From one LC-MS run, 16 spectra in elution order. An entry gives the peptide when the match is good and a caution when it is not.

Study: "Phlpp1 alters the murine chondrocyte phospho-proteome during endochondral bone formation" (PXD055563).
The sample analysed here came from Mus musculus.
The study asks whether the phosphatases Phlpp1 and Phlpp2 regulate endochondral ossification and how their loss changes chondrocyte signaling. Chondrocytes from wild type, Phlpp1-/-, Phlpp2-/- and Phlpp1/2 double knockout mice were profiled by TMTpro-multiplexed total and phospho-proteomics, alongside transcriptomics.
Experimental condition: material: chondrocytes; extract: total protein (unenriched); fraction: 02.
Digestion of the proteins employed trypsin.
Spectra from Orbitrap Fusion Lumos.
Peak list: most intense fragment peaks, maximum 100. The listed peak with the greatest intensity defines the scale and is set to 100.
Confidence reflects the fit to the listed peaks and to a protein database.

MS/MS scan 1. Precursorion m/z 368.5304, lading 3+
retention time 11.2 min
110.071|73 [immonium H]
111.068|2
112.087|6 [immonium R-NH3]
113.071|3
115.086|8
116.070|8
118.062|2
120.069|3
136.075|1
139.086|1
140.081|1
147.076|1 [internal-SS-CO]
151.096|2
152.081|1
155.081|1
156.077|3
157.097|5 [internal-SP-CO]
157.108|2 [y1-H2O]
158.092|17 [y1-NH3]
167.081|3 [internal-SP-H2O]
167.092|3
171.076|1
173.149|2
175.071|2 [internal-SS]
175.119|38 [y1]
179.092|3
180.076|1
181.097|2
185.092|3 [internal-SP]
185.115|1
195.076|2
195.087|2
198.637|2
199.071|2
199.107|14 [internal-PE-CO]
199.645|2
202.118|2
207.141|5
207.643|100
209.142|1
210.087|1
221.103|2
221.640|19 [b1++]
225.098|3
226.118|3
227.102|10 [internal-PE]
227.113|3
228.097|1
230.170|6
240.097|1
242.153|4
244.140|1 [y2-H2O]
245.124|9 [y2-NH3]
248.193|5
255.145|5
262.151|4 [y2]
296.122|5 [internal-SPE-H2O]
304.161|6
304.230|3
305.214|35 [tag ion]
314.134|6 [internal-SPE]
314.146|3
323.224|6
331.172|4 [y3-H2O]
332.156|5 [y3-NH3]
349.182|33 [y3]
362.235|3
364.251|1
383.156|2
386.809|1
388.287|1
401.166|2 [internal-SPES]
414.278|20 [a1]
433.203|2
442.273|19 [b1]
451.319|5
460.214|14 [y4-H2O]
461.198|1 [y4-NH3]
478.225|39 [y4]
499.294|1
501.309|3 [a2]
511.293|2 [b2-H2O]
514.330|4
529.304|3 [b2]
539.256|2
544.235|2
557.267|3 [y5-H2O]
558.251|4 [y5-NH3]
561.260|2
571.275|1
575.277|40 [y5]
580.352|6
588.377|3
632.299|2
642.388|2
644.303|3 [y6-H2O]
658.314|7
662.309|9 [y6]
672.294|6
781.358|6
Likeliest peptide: [TMTpro]-HSPESSR
Certainty: almost certain, 99%
Mods: a TMTpro tag on the N-terminus
Chemical formula: C39[13C]7H75N13[15N]2O16
Organism: Mus musculus
Stretches of unproven order: none

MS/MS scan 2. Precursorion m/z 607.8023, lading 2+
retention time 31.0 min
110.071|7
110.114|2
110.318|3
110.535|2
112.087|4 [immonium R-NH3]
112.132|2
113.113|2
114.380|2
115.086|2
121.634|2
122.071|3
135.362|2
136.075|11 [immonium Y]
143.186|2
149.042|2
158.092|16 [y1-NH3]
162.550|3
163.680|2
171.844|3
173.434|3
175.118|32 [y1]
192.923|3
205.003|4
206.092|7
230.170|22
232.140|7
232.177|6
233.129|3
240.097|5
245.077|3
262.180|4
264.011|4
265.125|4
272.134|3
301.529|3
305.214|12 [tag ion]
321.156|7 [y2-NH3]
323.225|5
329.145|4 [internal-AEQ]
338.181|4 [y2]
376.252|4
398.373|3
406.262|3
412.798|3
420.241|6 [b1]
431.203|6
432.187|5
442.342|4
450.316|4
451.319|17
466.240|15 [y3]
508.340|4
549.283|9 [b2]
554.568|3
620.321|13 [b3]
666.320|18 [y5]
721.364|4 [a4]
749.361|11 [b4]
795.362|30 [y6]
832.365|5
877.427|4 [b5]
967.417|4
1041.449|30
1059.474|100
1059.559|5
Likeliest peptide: [TMTpro]-DEAEQYR
Certainty: almost certain, 99%
Mods: a TMTpro tag on the N-terminus
Chemical formula: C45[13C]7H80N12[15N]2O19
Organism: Mus musculus
Stretches of unproven order: none

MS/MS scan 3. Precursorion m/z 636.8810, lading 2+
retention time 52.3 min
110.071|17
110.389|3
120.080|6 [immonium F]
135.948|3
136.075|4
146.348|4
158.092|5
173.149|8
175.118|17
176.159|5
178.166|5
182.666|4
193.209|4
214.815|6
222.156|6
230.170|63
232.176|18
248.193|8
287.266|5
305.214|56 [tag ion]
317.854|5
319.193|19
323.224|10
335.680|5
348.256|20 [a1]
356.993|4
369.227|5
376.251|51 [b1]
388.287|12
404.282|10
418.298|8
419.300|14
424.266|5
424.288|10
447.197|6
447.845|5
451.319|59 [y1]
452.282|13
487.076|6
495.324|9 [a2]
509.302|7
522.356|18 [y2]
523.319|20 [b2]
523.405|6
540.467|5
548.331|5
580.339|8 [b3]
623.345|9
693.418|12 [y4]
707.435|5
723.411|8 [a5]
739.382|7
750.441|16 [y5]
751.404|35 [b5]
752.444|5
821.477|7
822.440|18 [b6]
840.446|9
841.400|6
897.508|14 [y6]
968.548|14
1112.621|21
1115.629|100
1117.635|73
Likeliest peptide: [TMTpro]-AFGGNAK[TMTpro]
Certainty: highly likely, 90%
Mods: a TMTpro tag on the N-terminus and a TMTpro tag on K7
Chemical formula: C45[13C]14H95N11[15N]4O15
Organism: Mus musculus
Stretches of unproven order: G4-N5

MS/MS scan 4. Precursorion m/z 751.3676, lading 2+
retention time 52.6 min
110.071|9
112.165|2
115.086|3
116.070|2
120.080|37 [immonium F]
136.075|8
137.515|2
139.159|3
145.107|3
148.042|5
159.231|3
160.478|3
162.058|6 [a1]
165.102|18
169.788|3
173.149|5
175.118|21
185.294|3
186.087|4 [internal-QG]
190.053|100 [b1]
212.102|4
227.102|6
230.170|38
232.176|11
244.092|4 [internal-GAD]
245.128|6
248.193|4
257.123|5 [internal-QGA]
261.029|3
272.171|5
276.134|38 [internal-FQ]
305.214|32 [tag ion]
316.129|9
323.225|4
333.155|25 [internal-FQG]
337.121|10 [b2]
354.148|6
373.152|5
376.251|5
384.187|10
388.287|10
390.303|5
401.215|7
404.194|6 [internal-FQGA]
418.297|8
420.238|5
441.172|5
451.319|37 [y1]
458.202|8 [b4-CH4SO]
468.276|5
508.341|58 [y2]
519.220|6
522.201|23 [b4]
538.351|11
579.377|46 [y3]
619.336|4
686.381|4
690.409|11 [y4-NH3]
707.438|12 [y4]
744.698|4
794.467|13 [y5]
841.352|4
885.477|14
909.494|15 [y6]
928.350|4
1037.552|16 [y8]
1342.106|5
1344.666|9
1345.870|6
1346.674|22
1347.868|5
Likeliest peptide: [Acetyl]-M[Oxidation]FQGADSQAGK[TMTpro]
Certainty: almost certain, 99%
Mods: acetylation on the N-terminus, oxidation on M1 and a TMTpro tag on K11
Chemical formula: C57[13C]7H101N15[15N]2O22S
Organism: Mus musculus
Stretches of unproven order: none

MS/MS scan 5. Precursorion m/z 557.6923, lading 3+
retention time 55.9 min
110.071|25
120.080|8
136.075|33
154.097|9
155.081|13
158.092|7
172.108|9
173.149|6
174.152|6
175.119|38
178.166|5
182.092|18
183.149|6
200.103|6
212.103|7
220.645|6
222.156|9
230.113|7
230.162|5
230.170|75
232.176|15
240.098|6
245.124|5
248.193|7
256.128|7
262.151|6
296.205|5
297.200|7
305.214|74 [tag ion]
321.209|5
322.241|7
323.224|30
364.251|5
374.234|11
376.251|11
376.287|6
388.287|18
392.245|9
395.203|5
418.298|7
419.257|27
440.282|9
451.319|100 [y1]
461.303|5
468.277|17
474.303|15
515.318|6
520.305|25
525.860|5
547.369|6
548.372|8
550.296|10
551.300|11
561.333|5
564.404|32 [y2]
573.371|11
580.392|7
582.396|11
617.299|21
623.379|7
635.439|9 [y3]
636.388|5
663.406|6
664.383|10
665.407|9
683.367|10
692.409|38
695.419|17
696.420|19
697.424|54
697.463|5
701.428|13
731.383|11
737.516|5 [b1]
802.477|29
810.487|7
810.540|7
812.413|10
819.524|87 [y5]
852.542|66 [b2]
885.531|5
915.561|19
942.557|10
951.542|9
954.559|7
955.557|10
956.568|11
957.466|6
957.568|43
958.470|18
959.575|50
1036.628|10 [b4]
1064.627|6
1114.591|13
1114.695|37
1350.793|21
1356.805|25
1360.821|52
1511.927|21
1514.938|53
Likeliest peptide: [TMTpro]-K[TMTpro]DPSALK[TMTpro]
Certainty: highly likely, 90%
Mods: a TMTpro tag on the N-terminus, a TMTpro tag on K1 and a TMTpro tag on K7
Chemical formula: C57[13C]21H134N12[15N]6O20
Organism: Mus musculus
Stretches of unproven order: P3-S4

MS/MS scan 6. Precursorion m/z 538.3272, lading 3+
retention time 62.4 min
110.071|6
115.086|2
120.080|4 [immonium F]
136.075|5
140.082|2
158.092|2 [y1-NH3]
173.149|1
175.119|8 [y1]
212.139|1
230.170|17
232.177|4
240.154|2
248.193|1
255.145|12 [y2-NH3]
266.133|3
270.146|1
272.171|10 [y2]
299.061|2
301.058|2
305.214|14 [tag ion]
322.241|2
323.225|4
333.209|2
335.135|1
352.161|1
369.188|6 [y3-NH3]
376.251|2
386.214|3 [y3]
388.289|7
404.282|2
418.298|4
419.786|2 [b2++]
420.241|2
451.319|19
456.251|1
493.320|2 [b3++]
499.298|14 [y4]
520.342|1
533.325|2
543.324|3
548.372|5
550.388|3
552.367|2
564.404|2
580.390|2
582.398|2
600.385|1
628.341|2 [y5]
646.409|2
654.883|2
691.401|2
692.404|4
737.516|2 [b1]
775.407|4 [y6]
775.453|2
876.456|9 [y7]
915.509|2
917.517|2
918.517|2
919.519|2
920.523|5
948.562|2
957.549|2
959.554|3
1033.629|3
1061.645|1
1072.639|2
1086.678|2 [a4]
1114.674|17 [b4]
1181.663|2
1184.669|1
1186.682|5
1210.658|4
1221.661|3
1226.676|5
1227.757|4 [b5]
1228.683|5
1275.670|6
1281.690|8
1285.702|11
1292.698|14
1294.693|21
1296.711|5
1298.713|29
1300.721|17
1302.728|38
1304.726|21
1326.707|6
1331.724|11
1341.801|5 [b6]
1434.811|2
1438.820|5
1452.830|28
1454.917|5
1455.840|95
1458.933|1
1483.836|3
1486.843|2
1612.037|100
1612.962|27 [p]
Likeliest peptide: [TMTpro]-K[TMTpro]TFEINPR
Certainty: highly likely, 90%
Mods: a TMTpro tag on the N-terminus and a TMTpro tag on K1
Chemical formula: C61[13C]14H123N15[15N]4O19
Organism: Mus musculus
Stretches of unproven order: none

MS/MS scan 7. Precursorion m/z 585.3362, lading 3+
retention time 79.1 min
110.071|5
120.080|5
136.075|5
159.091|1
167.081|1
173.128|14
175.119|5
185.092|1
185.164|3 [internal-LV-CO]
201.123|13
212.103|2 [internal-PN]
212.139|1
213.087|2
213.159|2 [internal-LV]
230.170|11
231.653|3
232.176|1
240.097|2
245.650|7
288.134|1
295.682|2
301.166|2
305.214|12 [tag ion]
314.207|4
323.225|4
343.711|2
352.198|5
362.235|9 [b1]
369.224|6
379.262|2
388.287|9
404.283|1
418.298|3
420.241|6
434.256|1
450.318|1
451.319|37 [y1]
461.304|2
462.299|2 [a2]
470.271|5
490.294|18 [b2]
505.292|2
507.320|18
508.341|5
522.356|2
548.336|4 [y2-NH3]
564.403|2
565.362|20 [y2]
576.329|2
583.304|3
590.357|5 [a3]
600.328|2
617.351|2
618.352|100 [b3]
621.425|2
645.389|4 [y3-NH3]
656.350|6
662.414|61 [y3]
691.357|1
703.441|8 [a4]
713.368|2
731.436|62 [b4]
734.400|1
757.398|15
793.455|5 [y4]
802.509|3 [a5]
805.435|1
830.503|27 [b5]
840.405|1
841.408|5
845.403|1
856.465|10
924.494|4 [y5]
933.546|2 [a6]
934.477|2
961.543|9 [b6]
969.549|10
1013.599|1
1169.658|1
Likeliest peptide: [TMTpro]-GQQLVMMPNK[TMTpro]
Certainty: almost certain, 99%
Mods: a TMTpro tag on the N-terminus and a TMTpro tag on K10
Chemical formula: C64[13C]14H134N16[15N]4O20S2
Stretches of unproven order: none

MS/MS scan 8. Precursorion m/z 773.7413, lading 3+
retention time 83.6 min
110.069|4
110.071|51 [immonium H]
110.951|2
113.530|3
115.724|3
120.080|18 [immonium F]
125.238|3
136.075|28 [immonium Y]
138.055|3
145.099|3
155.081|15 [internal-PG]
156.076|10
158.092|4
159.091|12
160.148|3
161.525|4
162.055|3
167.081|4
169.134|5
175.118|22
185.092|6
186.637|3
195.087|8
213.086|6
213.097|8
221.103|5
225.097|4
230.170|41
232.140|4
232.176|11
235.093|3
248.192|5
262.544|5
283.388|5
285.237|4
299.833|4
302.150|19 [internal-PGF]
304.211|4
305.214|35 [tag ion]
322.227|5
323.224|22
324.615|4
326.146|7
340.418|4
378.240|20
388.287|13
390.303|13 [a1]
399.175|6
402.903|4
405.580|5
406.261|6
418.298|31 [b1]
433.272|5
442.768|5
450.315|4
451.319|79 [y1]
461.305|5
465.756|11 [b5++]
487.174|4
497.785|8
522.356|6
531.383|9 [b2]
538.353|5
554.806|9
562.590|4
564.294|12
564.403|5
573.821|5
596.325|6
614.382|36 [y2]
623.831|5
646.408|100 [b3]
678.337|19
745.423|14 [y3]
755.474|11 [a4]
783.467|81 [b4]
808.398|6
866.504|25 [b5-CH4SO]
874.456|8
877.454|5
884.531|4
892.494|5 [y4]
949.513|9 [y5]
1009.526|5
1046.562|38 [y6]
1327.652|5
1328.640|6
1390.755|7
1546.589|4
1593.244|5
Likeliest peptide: [TMTpro]-LLDHM[Oxidation]QNTPGFMYK[TMTpro]
Certainty: almost certain, 99%
Mods: a TMTpro tag on the N-terminus, oxidation on M5 and a TMTpro tag on K14
Chemical formula: C92[13C]14H165N21[15N]4O28S2
Organism: Mus musculus
Stretches of unproven order: Q6-T8

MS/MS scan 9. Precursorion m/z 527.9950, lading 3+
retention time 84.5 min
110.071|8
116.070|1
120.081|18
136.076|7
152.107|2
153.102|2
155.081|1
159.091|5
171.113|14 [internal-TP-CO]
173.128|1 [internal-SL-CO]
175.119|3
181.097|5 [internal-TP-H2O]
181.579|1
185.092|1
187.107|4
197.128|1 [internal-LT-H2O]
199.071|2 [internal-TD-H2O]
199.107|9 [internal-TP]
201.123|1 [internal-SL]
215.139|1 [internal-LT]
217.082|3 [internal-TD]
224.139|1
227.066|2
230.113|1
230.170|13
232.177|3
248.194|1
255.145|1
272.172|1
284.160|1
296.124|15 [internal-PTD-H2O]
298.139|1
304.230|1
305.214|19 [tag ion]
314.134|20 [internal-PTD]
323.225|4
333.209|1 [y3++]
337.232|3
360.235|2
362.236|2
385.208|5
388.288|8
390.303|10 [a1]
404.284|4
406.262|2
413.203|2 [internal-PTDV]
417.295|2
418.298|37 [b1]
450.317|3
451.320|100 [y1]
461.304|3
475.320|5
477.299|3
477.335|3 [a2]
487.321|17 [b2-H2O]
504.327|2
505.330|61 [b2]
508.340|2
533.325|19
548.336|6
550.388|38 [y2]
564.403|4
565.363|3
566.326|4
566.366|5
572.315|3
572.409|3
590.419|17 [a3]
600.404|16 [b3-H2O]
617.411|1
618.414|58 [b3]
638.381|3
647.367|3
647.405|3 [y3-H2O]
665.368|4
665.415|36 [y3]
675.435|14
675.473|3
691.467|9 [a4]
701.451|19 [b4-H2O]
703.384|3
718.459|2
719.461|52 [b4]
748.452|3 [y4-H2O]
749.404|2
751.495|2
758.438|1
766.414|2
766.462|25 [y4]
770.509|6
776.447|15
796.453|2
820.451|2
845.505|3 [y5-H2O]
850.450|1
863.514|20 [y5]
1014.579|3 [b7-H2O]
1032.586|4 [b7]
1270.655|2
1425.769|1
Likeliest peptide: [TMTpro]-LSLTPTDVK[TMTpro]
Certainty: almost certain, 99%
Mods: a TMTpro tag on the N-terminus and a TMTpro tag on K9
Chemical formula: C59[13C]14H126N12[15N]4O21
Organism: Mus musculus
Stretches of unproven order: none

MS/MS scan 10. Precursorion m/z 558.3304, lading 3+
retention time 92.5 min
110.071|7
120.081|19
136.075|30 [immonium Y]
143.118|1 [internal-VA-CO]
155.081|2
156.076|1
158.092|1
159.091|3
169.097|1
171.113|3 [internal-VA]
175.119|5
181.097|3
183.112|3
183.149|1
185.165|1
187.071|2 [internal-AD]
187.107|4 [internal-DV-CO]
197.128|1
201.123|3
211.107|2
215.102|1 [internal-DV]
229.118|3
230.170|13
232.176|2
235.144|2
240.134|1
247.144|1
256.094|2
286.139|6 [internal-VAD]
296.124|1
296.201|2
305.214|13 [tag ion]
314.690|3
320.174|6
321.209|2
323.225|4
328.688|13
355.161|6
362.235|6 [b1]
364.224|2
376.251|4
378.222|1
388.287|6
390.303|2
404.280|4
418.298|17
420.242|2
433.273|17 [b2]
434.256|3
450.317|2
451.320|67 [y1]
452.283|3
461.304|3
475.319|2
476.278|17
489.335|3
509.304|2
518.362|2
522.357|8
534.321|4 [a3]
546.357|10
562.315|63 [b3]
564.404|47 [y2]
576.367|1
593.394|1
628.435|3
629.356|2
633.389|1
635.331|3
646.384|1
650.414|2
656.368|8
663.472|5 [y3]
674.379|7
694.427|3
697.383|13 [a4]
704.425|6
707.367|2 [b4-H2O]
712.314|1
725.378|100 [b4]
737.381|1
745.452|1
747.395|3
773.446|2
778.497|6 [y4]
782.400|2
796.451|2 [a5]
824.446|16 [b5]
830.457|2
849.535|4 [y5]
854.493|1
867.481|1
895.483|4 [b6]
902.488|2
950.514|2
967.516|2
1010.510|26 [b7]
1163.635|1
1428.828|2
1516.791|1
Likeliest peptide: [TMTpro]-GAEYVADVLK[TMTpro]
Certainty: almost certain, 99%
Mods: a TMTpro tag on the N-terminus and a TMTpro tag on K10
Chemical formula: C64[13C]14H127N13[15N]4O22
Organism: Mus musculus
Stretches of unproven order: none

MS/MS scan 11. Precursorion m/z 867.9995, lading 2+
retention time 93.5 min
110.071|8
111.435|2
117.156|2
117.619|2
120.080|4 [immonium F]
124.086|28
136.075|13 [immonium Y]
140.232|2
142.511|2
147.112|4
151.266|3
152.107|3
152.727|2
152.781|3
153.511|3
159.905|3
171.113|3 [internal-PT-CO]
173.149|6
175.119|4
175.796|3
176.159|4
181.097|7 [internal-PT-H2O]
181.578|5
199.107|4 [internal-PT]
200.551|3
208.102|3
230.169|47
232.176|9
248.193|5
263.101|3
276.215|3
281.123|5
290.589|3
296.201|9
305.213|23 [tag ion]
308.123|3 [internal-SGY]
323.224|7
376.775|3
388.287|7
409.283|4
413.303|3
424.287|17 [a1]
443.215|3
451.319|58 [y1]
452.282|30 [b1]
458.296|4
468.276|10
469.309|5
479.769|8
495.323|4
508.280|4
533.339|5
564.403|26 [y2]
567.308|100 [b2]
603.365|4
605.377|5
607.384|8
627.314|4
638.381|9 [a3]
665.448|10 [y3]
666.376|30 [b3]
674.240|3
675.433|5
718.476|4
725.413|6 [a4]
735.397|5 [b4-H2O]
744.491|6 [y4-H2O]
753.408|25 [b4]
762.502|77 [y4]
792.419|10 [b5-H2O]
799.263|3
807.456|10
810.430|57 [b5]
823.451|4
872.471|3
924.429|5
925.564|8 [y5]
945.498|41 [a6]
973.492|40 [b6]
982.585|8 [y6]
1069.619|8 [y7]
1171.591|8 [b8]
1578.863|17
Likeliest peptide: [TMTpro]-FDVSGYPTIK[TMTpro]
Certainty: about even, 50%
Lower-ranked matches: [TMTpro]-FDVSGYPTLK[TMTpro], about even, 50%
Leucine and isoleucine cannot be told apart here.

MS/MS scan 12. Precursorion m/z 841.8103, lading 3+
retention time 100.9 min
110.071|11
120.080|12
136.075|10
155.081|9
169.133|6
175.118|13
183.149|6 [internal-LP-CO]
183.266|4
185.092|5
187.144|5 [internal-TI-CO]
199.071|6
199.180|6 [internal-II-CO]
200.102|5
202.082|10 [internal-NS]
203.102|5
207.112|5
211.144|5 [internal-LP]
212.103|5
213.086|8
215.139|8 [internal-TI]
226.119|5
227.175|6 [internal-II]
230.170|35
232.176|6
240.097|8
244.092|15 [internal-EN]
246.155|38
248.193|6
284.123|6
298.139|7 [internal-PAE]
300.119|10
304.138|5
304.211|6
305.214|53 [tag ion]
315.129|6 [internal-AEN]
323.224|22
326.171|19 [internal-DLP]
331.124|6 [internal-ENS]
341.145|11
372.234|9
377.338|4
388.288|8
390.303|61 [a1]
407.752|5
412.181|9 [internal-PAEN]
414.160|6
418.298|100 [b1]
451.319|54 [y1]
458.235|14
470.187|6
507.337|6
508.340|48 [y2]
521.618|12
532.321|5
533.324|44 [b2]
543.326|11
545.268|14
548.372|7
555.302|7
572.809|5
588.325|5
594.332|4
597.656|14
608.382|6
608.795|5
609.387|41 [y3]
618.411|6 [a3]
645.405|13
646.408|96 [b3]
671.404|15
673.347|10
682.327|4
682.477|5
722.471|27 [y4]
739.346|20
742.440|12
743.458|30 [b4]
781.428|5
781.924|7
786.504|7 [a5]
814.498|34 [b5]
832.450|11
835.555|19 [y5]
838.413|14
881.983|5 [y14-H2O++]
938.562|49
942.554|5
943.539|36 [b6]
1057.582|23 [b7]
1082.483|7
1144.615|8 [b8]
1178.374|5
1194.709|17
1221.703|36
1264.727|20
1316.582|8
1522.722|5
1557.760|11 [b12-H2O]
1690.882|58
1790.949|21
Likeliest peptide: [TMTpro]-IDLPAENSNSETIIITGK[TMTpro]
Certainty: almost certain, 99%
Mods: a TMTpro tag on the N-terminus and a TMTpro tag on K18
Chemical formula: C98[13C]14H189N23[15N]4O37
Organism: Mus musculus
Stretches of unproven order: N9-I13

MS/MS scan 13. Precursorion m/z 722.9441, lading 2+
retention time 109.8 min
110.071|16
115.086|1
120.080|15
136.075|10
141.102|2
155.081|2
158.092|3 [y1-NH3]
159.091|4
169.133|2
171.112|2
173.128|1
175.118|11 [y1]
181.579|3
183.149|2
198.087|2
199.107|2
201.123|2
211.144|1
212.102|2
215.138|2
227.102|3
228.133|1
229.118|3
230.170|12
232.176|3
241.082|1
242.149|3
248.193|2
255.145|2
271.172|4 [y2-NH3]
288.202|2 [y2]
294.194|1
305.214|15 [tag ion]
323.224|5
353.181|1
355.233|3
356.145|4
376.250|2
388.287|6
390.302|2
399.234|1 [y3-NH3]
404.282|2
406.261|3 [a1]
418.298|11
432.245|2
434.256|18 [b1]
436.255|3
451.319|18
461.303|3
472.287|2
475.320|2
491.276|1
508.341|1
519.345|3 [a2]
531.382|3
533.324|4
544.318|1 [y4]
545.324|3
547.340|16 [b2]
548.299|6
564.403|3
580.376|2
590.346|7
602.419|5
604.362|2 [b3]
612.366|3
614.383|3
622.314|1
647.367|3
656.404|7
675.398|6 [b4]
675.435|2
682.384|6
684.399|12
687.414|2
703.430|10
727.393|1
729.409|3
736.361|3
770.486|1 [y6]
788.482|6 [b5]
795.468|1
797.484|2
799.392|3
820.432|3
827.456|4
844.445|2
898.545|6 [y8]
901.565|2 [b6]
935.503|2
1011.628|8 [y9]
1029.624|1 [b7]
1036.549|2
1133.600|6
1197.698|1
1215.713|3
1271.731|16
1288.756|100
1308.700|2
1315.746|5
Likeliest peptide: [TMTpro]-EIGALLQQLR
Certainty: almost certain, 99%
Mods: a TMTpro tag on the N-terminus
Chemical formula: C58[13C]7H114N16[15N]2O18
Organism: Mus musculus
Stretches of unproven order: none

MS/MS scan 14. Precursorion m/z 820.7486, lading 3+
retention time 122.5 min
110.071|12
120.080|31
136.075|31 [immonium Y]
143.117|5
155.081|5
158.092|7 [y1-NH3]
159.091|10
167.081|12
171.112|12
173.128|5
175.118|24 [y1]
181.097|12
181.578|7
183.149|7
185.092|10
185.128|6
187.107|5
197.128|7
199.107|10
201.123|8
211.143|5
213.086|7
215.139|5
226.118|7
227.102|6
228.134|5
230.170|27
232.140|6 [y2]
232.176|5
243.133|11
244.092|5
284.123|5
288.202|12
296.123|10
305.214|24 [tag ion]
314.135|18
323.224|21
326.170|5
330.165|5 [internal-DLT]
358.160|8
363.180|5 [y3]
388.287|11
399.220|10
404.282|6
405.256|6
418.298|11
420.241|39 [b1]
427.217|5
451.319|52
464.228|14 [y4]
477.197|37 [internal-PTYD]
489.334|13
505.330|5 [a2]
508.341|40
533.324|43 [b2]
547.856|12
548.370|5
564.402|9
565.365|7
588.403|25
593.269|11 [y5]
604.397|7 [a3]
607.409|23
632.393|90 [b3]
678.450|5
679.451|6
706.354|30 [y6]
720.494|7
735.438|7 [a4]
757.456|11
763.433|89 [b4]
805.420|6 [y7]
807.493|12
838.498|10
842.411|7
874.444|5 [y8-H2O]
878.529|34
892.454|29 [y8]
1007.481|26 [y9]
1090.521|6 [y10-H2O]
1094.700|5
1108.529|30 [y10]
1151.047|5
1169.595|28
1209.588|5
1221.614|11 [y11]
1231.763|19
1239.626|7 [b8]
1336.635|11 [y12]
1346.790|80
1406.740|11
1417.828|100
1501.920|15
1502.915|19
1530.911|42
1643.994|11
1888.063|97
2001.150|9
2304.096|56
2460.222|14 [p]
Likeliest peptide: [TMTpro]-DIVMPTYDLTDSVLETMGR
Certainty: almost certain, 99%
Mods: a TMTpro tag on the N-terminus
Chemical formula: C100[13C]7H175N23[15N]2O36S2
Organism: Mus musculus
Stretches of unproven order: P5-Y7

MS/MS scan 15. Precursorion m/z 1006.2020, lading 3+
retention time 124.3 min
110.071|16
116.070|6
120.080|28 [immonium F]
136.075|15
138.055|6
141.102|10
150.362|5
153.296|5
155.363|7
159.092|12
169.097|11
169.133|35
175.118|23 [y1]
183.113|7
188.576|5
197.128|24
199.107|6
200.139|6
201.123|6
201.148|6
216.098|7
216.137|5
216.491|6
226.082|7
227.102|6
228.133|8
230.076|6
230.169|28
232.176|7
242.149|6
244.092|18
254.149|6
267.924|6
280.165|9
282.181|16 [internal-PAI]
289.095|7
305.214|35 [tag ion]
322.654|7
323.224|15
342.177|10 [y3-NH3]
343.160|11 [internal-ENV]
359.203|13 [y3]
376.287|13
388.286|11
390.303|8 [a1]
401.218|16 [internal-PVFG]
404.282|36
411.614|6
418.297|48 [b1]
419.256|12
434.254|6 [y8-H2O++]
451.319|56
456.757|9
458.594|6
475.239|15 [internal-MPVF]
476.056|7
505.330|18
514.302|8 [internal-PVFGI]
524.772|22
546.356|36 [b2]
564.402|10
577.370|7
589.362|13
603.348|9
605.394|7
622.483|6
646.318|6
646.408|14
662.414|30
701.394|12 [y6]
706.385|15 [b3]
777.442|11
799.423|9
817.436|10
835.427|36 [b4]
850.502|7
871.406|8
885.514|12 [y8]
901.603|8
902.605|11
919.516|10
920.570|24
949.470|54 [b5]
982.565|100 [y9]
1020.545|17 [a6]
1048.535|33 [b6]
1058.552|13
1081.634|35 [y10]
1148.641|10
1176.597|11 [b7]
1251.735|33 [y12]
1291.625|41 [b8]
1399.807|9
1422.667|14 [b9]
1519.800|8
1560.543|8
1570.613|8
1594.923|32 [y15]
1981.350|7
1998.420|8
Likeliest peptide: [TMTpro]-LQC[Carbamidomethyl]ENVQDMPVFGIVPAIIQTPSR
Certainty: almost certain, 99%
Mods: a TMTpro tag on the N-terminus and carbamidomethylation on C3
Chemical formula: C127[13C]7H219N33[15N]2O39S2
Organism: Mus musculus
Stretches of unproven order: P10-F12, G13-I14, A17-I18, I19-T21, P22-S23

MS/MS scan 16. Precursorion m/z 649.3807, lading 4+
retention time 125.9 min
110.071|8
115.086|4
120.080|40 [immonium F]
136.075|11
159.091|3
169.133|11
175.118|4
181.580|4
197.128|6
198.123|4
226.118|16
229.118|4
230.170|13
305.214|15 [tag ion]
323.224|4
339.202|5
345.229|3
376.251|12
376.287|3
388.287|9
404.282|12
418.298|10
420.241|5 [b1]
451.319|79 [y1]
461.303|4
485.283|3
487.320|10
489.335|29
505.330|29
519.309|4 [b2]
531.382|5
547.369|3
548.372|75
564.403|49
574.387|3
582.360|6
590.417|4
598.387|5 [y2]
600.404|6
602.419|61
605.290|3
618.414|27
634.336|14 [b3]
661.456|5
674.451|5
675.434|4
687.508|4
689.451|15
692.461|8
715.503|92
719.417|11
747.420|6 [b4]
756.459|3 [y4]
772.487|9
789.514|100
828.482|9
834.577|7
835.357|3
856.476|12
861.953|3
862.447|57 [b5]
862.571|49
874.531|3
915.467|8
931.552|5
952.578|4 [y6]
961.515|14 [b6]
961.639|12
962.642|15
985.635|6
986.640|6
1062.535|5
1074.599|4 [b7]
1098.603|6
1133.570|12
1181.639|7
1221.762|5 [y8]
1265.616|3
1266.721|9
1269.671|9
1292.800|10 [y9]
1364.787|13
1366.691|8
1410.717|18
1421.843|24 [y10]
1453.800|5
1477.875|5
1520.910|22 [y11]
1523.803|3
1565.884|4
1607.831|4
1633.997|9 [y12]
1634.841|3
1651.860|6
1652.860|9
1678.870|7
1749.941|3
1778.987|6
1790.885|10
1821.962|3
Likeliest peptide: [TMTpro]-DVDLDVLVEALRPVGTFK[TMTpro]
Certainty: almost certain, 99%
Mods: a TMTpro tag on the N-terminus and a TMTpro tag on K18
Chemical formula: C106[13C]14H198N24[15N]4O34
Organism: Mus musculus
Stretches of unproven order: L11-R12, P13-V14, G15-T16